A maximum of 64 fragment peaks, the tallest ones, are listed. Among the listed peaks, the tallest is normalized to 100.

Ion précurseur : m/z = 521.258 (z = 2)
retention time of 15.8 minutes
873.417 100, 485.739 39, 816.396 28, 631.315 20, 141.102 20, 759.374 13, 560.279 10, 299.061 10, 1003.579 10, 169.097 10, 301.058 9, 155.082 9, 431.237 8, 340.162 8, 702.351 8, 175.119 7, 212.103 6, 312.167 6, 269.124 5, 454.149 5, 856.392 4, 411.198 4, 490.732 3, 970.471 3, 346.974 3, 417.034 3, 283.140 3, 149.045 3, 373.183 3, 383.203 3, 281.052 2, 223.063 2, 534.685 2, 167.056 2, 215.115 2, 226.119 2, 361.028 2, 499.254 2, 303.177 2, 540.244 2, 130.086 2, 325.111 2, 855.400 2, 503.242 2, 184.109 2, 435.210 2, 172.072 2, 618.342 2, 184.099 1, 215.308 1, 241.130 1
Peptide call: APGGGAAEQQR, near certain
Modifications: none | Molecular formula: C41H68N16O16 | Matched intensity: 80% | Bond coverage: 10 of 10 | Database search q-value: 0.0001 | Protein: Chromobox protein homolog 2 (Cbx2, P30658) | Position in protein: 312-322 | Precursor neutral mass: 1040.501 Da | Order taken from the database: none
Peak identities: 141.102 [a2], 155.082 [int PG], 169.097 [b2], 172.072 [int GGG], 175.119 [y1], 212.103 [int PGG], 226.119 [b3], 269.124 [int PGGG], 283.140 [b4], 303.177 [y2], 312.167 [a5], 340.162 [b5], 383.203 [a6], 411.198 [b6], 431.237 [y3], 485.739 [y10++], 560.279 [y4], 631.315 [y5], 702.351 [y6], 759.374 [y7], 816.396 [y8], 855.400 [y9-H2O], 856.392 [y9-NH3], 873.417 [y9], 970.471 [y10]

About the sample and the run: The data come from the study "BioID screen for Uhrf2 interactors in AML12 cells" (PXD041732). Origin (species): Mus musculus. Experimental condition: strain: AML12; material: hepatocyte cell line cells; genotype: doxycycline-inducible Uhrf2-BioID; treatment: doxycycline + MG-132; dose: doxycycline 10 ug/ml, MG-132 5 uM; medium: DMEM, 10% FBS, 1% penicillin/streptomycin, 50 uM biotin; extract: streptavidin pull-down of biotinylated proteins. Digestion enzyme: trypsin. These spectra were measured on Q Exactive HF.